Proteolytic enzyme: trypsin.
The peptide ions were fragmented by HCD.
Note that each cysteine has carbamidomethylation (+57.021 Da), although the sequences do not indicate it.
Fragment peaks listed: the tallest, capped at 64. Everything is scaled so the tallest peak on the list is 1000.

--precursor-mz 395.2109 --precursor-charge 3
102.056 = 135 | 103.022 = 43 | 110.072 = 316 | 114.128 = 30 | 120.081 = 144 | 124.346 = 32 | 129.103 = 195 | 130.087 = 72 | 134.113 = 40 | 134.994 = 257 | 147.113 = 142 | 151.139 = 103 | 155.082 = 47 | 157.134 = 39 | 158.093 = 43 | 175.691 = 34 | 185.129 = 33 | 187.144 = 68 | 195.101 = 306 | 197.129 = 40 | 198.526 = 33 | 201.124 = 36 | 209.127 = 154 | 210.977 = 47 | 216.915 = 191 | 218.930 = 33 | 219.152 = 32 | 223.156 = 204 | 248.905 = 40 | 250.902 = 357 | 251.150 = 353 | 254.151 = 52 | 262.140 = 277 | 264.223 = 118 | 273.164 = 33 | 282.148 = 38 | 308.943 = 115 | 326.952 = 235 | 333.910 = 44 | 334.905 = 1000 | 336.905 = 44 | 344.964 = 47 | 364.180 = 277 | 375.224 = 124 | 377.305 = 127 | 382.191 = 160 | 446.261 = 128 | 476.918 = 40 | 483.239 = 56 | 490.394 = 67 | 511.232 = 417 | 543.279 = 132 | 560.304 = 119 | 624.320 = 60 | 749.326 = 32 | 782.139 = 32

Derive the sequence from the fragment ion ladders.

Given a precursor m/z of 395.2109 and a charge of 3+, the neutral mass equals 1182.611 Da.

y series, read from the C-terminus, beginning at water plus a proton (19.018):
y1 147.113: +128.095 = K
y2 262.140: +115.027 = D
y3 375.224: +113.084 = L/I
y4 446.261: +71.037 = A
y5 560.304: +114.043 = N
Subtract the last y ion from the whole peptide (MH+): 623.31 = unidentified residues

b ions read from the N-terminal end; the starting point is a proton (1.007):
b2 251.150: +250.143 = a gap (could be H + L/I, in either order)
b3 382.191: +131.041 = M
b4 511.232: +129.041 = E
b5 624.320: +113.088 = L/I

Result: [gap 250.143]MELNALDK, incomplete where a mass is shown. Mass does not tell L from I, so L stands for either.

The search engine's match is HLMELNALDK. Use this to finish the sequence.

HL weighs 250.143, for the gap of 250.143.
Calculated mass 1182.607 Da; observed 1182.611 Da.

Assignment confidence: 0.99
Labelled peaks: 511.232 (b4) | 251.150 (b2) | 110.072 (immonium H) | 364.180 (b3-H2O) | 262.140 (y2) | 223.156 (a2) | 129.103 (y1-H2O) | 382.191 (b3) | 147.113 (y1) | 102.056 (immonium E) | 543.279 (y5-NH3) | 446.261 (y4) | 375.224 (y3) | 560.304 (y5) | 130.087 (y1-NH3) | 624.320 (b5) | 483.239 (a4)